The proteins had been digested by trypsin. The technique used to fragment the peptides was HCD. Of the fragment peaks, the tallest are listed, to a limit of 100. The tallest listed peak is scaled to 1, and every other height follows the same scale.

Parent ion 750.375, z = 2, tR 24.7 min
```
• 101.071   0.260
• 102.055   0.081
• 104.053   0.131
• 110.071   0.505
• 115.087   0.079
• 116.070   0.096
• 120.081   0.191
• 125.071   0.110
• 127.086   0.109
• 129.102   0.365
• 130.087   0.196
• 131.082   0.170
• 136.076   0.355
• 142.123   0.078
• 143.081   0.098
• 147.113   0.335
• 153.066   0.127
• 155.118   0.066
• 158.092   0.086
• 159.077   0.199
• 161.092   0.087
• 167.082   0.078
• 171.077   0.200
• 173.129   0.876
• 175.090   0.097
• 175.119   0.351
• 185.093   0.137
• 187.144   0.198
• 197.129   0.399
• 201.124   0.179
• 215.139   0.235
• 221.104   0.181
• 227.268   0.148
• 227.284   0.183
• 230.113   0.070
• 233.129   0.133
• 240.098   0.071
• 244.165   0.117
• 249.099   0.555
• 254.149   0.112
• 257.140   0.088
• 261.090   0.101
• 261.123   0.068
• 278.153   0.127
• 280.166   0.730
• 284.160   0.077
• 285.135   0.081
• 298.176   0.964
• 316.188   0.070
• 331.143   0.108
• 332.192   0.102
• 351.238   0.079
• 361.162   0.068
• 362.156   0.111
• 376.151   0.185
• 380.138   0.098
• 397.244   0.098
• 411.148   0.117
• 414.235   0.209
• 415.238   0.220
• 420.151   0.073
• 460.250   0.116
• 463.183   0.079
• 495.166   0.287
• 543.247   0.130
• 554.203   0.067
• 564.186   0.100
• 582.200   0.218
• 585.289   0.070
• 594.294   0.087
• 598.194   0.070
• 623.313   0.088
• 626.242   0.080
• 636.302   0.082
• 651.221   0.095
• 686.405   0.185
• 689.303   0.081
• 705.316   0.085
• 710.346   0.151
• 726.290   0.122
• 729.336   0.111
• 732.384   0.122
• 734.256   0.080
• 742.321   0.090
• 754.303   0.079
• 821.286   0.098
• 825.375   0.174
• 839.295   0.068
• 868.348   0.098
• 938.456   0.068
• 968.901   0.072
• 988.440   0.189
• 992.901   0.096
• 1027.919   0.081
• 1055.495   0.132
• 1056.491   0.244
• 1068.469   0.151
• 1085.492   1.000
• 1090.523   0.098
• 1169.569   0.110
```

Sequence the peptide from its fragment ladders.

The precursor's neutral mass is 1498.735 Da, given m/z 750.375 and charge 2+.

The y ions, taken from the C-terminus, build up from water plus a proton (19.018):
y1 147.113: +128.095 = K
y3 332.192: +185.079 = maybe A + N, or G + Q; order not shown
y4 460.250: +128.058 = Q
y5 623.313: +163.063 = Y
y6 710.346: +87.033 = S
y7 825.375: +115.029 = D
y8 988.440: +163.065 = Y
y9 1085.492: +97.052 = P
What is left from the last y ion to MH+: 414.25 = a stretch that the mass alone does not identify

b series, reading in from the N-terminus, initial value a proton (1.007):
b2 215.139: +214.132 = maybe L/I + T; order not shown
b3 316.188: +101.049 = T

Across the two ladders, b 316.188 to the complement of y 1085.492: 99.07 = V

Result: [214.132]TVPYDSYQ[185.079]K, incomplete where a mass is shown.

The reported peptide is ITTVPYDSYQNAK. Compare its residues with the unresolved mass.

Gap 214.132 -> IT (214.132)
Gap 185.079 -> NA (185.080)
Whole peptide: calculated 1498.730 Da, measured 1498.735.

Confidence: high
Peak annotations: {"101.071": "imm(Q)", "129.102": "y1-H2O", "130.087": "y1-NH3", "136.076": "imm(Y)", "147.113": "y1", "187.144": "a2", "197.129": "b2-H2O", "201.124": "y2-NH3", "215.139": "b2", "298.176": "b3-H2O", "316.188": "b3", "332.192": "y3", "376.151": "internal PYD", "397.244": "b4-H2O", "460.250": "y4", "463.183": "internal PYDS", "543.247": "y9++", "623.313": "y5", "626.242": "internal PYDSY", "710.346": "y6", "754.303": "internal PYDSYQ", "825.375": "y7", "988.440": "y8", "1068.469": "y9-NH3", "1085.492": "y9"}